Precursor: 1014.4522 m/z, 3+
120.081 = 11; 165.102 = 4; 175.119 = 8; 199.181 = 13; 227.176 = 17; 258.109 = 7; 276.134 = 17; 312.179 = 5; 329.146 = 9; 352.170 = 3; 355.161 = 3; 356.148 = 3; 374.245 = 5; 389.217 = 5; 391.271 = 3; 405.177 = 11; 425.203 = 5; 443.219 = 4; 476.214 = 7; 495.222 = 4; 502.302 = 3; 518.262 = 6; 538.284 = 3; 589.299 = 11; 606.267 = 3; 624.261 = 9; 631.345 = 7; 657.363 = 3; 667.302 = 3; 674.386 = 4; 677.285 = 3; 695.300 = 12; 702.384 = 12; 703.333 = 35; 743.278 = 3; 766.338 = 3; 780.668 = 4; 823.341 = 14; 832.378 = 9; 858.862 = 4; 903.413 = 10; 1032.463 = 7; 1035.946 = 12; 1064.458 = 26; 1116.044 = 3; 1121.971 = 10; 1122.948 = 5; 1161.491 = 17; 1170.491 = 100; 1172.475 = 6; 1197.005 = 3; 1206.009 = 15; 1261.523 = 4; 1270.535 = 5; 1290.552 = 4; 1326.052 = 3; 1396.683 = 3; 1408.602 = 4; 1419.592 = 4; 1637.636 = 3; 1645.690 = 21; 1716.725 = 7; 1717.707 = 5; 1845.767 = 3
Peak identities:
120.081  immonium F
175.119  y1
199.181  a2
227.176  b2
258.109  internal-QE
276.134  internal-FQ
312.179  y2
329.146  internal-QEA
352.170  y5^2
355.161  internal-PGAE
356.148  internal-PEE
374.245  b3
389.217  internal-LFQ
405.177  internal-FQE
443.219  y3
476.214  internal-FQEA
495.222  internal-PN[+0.9840]GPGA
502.302  b4
518.262  internal-LFQE
631.345  b5
674.386  a6
702.384  b6
703.333  y5
743.278  internal-PEEEEE
823.341  y13^2
832.378  y6
858.862  y14^2
903.413  y7
1032.463  y8
1035.946  y18^2
1064.458  y19^2
1121.971  y20^2
1161.491  y9
1170.491  y21^2
1197.005  y22-H2O^2
1206.009  y22^2
1261.523  y23-H2O^2
1270.535  y23^2
1290.552  y10
1326.052  y24-NH3^2
1396.683  b14
1419.592  y11
1645.690  y13
1716.725  y14
1845.767  y15
Peptide matches:
#1 ILFQEAPN[+0.9840]GPGAEAPEEEEEAEPYMHR (99%)
Modifications: deamidation on N8; Molecular formula: C132H193N33O48S; Bonds covered: 21 of 26; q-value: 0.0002; Taxon: Homo sapiens; Residues whose order the peaks leave open: P10-A12, P15-E16, P23-Y24

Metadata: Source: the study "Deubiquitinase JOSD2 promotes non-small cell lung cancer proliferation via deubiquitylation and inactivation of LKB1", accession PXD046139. Sample origin: Homo sapiens. Conditions of this sample: material: cell lysate affinity pull-down. The digestion used trypsin. The instrument was Q Exactive Plus, and the fragmentation method was HCD.